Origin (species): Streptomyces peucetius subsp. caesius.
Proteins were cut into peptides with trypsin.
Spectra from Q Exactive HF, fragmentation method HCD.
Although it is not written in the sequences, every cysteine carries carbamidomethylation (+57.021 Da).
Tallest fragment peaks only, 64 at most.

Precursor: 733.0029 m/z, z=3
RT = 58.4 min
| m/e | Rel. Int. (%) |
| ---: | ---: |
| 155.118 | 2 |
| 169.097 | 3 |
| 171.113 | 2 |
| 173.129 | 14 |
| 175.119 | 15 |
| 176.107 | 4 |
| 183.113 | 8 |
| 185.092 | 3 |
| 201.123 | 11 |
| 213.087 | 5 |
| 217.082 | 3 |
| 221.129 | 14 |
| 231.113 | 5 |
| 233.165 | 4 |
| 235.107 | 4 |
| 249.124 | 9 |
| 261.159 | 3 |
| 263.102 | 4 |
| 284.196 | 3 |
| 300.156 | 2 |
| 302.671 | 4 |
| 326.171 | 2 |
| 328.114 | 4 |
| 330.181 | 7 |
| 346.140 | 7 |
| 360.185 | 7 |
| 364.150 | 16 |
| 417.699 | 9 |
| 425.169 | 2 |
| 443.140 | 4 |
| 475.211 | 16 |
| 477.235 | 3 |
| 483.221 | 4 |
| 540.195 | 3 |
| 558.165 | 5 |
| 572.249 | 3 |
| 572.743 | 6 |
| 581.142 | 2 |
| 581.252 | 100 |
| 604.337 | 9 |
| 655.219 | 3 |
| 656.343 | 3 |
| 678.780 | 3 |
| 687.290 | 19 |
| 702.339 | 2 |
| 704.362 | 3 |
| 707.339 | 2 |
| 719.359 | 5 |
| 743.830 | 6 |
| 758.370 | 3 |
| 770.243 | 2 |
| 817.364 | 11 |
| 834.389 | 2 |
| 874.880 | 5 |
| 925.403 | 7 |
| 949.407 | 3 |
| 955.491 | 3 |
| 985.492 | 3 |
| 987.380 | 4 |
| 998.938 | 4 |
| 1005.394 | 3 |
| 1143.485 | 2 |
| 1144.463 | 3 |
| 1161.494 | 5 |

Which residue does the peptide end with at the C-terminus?
The residue is arginine (R).

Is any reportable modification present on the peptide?
None.

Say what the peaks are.
175.119 -> y1 +R; 604.337 -> y4 +CLR; 302.671 -> y4++; 719.359 -> y5 +D; 360.185 -> y5++; 834.389 -> y6 +D; 417.699 -> y6++; 949.407 -> y7 +D; 475.211 -> y7++; 1161.494 -> y9 +PD; 581.252 -> y9++; 687.290 -> y11++ +PD; 743.830 -> y12++ +L; 817.364 -> y13++ +F; 874.880 -> y14++ +D; 925.403 -> y15++ +T; 998.938 -> y16++ +F; 201.123 -> b2 +VT; 702.339 -> y5-NH3; 1143.485 -> y9-H2O; 1144.463 -> y9-NH3; 572.249 -> y9-H2O++; 572.743 -> y9-NH3++; 678.780 -> y11-NH3++; 183.113 -> b2-H2O; 330.181 -> b3-H2O; 173.129 -> a2; 185.092 -> int(PD-CO); 213.087 -> int(PD); 217.082 -> int(TD); 221.129 -> int(TF-CO); 231.113 -> int(TF-H2O); 233.165 -> int(FL-CO); 235.107 -> int(DF-CO); 249.124 -> int(TF); 261.159 -> int(FL); 263.102 -> int(DF); 326.171 -> int(LPD); 328.114 -> int(DPD); 346.140 -> int(FTD-H2O); 364.150 -> int(FTD); 425.169 -> int(PDPD); 443.140 -> int(DPDD); 477.235 -> int(TDFL); 540.195 -> int(PDPDD); 558.165 -> int(PDDDD); 655.219 -> int(PDPDDD)

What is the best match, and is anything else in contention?
VTFTDFLPDPDDDDCLRR
Assignment confidence: very high

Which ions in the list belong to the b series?
b2.